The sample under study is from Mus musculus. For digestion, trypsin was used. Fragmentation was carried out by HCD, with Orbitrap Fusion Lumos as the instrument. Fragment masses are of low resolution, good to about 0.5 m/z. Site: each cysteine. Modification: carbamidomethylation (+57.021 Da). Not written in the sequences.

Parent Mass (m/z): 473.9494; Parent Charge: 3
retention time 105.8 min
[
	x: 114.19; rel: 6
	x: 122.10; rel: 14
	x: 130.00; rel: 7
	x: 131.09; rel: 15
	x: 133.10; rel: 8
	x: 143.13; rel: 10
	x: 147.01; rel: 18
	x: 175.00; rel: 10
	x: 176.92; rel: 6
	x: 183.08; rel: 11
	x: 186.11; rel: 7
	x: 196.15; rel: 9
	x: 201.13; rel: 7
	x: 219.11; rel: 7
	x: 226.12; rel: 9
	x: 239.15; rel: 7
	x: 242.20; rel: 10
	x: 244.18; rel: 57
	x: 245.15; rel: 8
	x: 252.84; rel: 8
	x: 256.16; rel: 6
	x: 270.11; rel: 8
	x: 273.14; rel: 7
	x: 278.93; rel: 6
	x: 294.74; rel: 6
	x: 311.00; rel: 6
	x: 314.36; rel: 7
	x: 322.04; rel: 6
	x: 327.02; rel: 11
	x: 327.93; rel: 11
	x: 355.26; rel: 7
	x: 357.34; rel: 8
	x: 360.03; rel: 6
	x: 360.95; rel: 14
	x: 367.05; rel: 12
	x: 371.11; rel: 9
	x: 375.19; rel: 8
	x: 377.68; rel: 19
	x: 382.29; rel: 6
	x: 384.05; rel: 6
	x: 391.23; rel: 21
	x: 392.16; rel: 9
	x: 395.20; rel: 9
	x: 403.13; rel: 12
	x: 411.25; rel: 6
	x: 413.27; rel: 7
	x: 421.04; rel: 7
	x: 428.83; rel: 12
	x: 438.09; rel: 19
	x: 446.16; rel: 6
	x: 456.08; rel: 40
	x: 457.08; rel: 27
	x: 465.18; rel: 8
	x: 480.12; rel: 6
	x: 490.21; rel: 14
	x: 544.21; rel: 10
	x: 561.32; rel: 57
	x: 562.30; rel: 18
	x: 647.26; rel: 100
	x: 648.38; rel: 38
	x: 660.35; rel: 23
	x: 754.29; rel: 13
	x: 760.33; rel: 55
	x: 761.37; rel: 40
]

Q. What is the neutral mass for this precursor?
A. The calculation (m/z − 1.00728) × 3 returns 1418.826 Da.

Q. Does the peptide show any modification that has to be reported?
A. No.

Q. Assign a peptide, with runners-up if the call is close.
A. VRLYDIVAVFPK 99%

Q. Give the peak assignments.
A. y1 = 147.01, y2 = 244.18, y3 = 391.23, y3++ = 196.15, y4 = 490.21, y5 = 561.32, y6 = 660.35, b2 = 256.16, b5 = 647.26, b6 = 760.33, y1-NH3 = 130.00, y2-H2O = 226.12, y5-NH3 = 544.21, b2-NH3 = 239.15, y5 13C = 562.30, b5 13C = 648.38

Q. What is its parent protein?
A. Ribonuclease P protein subunit p30 (Rpp30, O88796), residues 97 to 108.

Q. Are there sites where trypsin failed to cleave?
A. 1 left uncut: after R2.

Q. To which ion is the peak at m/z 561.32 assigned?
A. At m/z 561.32 the ion is y5, which denotes the last 5 residues (AVFPK), charge 1+.

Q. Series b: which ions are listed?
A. b2, b5 and b6.